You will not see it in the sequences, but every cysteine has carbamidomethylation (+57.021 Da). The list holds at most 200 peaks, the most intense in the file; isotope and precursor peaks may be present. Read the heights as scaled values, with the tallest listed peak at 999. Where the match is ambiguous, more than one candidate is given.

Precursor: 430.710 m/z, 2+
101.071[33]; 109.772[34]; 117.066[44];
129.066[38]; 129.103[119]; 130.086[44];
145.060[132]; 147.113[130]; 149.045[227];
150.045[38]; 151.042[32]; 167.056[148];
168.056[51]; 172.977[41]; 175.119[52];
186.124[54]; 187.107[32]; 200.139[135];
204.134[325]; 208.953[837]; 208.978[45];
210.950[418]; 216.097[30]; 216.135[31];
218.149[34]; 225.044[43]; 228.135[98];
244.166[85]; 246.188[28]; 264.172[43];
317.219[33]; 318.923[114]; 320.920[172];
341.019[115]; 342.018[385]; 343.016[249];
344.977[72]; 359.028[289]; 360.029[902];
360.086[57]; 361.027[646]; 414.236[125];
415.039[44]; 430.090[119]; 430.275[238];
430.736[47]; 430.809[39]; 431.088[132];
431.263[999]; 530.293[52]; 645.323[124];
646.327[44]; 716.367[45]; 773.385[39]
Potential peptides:
#1 SGADGQTPK: fairly confident, 90%
Mods: none | Molecular formula: C34H57N11O15 | Calculated monoisotopic mass: 859.4036 Da | Intensity explained: 12% | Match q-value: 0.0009 | From protein: Trans-Golgi network integral membrane protein 2 (TGOLN2, O43493) | Location: 182-190 | Taxon: Homo sapiens | Observed mass: 859.405 Da
Interpreted peaks: immonium Q at 101.071 | a2 at 117.066 | y1-H2O at 129.103 | y1-NH3 at 130.086 | b2 at 145.060 | y1 at 147.113 | b3 at 216.097 | y4-H2O²⁺ at 228.135 | y2 at 244.166 | y5 at 530.293 | y6 at 645.323 | y6+i at 646.327 | y7 at 716.367 | y8 at 773.385

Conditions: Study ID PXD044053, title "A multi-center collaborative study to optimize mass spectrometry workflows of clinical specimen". The sample originates from Homo sapiens. Round-robin benchmarking of clinical proteomics workflows: six laboratories analysed the same pooled human plasma and cerebrospinal fluid samples with their own best-practice sample preparation and LC-MS setups, in two rounds before and after sharing protocols. Workflows were compared for identifications, data completeness, retention time and quantitative precision, and inter-laboratory reproducibility. Proteins were proteolysed with trypsin. The spectra were recorded with HCD fragmentation.